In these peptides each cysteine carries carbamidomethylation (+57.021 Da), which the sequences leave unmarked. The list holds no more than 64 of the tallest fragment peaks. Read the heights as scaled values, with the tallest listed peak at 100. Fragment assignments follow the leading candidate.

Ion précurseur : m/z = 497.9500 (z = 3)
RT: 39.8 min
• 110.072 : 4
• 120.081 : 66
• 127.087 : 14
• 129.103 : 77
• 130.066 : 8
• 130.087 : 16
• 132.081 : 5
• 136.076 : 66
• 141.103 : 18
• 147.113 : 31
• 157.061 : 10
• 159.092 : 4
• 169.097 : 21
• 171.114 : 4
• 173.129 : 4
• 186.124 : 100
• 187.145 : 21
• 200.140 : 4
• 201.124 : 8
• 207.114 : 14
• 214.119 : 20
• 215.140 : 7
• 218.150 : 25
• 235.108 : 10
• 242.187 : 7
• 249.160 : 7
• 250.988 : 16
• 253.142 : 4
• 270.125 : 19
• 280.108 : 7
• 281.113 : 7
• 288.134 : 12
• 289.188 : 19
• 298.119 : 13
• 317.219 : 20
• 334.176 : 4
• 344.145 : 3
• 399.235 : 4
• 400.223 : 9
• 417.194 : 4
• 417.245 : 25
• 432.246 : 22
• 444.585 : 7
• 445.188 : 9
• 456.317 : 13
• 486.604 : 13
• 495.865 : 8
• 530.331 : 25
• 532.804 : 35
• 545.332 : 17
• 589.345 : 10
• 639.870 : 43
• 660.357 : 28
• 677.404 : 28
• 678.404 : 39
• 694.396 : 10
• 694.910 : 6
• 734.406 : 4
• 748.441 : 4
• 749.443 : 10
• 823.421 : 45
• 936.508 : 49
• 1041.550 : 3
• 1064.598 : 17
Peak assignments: y1-H2O+ (129.103), y1-NH3+ (130.087), Y immonium (136.076), y1+ (147.113), y2-H2O+ (200.140), y2-NH3+ (201.124), y2+ (218.150), y3+ (317.219), int. DID (344.145), y4+ (432.246), y9++ (532.804), y5+ (545.332), y6+ (660.357), y7+ (823.421), y8+ (936.508), y9+ (1064.598)
First choice: Q(deam)AVKKLYDIDVAK
Confidence: probable
Lower-ranked matches: QAVKKLYDIDVAK selected as M+1, outside chance
Either deamidation, or the instrument picked a heavier isotope.
Elemental formula: C68H114N16O21
Calculated monoisotopic mass: 1490.8344 Da
Intensity explained: 39%
Protein: Large ribosomal subunit protein uL23 (RPL23A, P62750)
Species: Homo sapiens
Measured neutral mass: 1490.828 Da
Residues whose order the peaks leave open: Q1-K4

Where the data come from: The sample originates from Homo sapiens. The digesting enzyme was trypsin. Fragmentation method: HCD.